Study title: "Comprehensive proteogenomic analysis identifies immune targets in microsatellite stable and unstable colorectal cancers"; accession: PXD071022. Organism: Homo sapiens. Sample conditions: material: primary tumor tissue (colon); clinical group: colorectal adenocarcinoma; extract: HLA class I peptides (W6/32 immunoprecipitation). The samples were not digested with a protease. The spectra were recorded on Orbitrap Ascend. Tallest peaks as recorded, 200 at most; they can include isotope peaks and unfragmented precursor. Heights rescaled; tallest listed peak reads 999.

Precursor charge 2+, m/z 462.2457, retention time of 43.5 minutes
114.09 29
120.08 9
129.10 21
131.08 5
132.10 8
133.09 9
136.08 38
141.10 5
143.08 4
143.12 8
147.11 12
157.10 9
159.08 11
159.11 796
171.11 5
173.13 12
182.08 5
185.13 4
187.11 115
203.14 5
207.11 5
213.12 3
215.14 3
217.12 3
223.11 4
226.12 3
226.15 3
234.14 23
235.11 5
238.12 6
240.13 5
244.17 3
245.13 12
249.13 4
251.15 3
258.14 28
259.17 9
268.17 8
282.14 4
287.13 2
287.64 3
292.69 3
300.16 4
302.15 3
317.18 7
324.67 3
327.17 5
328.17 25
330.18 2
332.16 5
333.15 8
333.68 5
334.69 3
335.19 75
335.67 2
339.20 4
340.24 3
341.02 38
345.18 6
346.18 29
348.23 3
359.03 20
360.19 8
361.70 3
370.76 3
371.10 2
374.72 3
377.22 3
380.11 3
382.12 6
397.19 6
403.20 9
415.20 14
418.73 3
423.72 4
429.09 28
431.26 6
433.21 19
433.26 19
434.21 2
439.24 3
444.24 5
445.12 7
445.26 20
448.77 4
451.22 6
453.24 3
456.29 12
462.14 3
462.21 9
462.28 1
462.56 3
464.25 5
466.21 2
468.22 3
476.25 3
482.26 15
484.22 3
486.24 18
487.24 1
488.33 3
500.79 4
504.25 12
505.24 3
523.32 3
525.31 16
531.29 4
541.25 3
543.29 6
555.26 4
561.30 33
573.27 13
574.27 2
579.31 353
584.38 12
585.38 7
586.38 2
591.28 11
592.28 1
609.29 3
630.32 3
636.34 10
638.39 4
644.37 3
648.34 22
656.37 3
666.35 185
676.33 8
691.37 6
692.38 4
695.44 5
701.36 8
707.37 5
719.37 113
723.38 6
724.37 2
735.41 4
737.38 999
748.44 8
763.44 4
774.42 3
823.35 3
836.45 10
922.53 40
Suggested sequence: SVASPFTSK - almost certain, 99%
PTMs: none
Elemental formula: C41H66N10O14
Share of listed intensity explained: 81%
Bond coverage: 8 of 8
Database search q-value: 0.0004
Precursor neutral mass: 922.477 Da
Peak identities: 147.11 y1 +K, 234.14 y2 +S, 335.19 y3 +T, 482.26 y4 +F, 579.31 y5 +P, 666.35 y6 +S, 333.68 y6^2, 737.38 y7 +A, 836.45 y8 +V, 418.73 y8^2, 187.11 b2 +SV, 258.14 b3 +A, 345.18 b4 +S, 129.10 y1-18, 217.12 y2-17, 317.18 y3-18, 464.25 y4-18, 561.30 y5-18, 648.34 y6-18, 324.67 y6-18^2, 719.37 y7-18, 360.19 y7-18^2, 240.13 b3-18, 327.17 b4-18, 159.11 a2, 453.24 parent-18^2, 131.08 int(AS-28), 143.12 int(VA-28), 159.08 int(AS), 171.11 int(VA), 245.13 int(PF), 249.13 int(FT), 328.17 int(PFT-18), 332.16 int(SPF), 346.18 int(PFT), 403.20 int(ASPF), 433.21 int(SPFT), 120.08 F immonium